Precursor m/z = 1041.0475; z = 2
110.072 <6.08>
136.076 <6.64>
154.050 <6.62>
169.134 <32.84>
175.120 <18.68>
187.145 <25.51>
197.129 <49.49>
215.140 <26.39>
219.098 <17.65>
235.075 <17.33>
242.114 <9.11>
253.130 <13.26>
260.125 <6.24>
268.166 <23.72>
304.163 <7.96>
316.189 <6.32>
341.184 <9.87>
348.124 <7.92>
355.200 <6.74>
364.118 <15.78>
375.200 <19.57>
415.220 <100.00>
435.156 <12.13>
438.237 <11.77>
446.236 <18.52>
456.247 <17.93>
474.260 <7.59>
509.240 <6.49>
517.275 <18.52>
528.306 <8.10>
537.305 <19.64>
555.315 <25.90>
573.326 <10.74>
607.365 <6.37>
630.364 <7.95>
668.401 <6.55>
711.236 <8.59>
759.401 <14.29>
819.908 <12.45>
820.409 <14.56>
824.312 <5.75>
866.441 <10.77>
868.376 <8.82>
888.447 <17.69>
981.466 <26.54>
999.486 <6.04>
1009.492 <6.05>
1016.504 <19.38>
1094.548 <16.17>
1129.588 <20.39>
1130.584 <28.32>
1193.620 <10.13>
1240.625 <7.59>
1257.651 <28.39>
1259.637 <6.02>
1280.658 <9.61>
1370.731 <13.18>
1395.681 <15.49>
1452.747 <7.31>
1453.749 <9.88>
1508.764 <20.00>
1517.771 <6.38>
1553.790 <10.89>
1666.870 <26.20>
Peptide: TLTGTVIDSGDGVTHVIPVAE - 0.99
PTMs: none
Theoretical neutral mass: 2080.0688 Da
Error: +5.6 ppm
Matched intensity: 45%
Cleavages seen: 10 of 20
From protein: Actin-related protein 3 (ACTR3, P61158)
Protein positions: 162-182
Protein's organism: Homo sapiens
Neutral mass: 2080.080 Da
Labelled peaks:
* 219.10 = y2
* 415.22 = y4
* 528.31 = y5
* 1193.62 = y12
* 1280.66 = y13
* 1395.68 = y14
* 1508.76 = y15
* 215.14 = b2
* 316.19 = b3
* 474.26 = b5
* 573.33 = b6
* 1553.79 = b16
* 1666.87 = b17
* 197.13 = b2-H2O
* 355.20 = b4-H2O
* 456.25 = b5-H2O
* 555.32 = b6-H2O
* 668.40 = b7-H2O
* 187.15 = a2
* 242.11 = internal TGT-H2O
* 260.13 = internal TGT
* 268.17 = internal PVA
* 110.07 = imm(H)

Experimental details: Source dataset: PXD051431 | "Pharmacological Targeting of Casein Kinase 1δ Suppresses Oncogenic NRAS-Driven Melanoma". Taxon: Homo sapiens. Sample details: strain: SK-MEL-103; material: cells; treatment: bait: FLAG-S-NRAS Q61R; extract: tandem affinity purification (anti-FLAG then S-protein). The protease used was trypsin. Tandem mass spectra were obtained on Q Exactive by means of HCD fragmentation.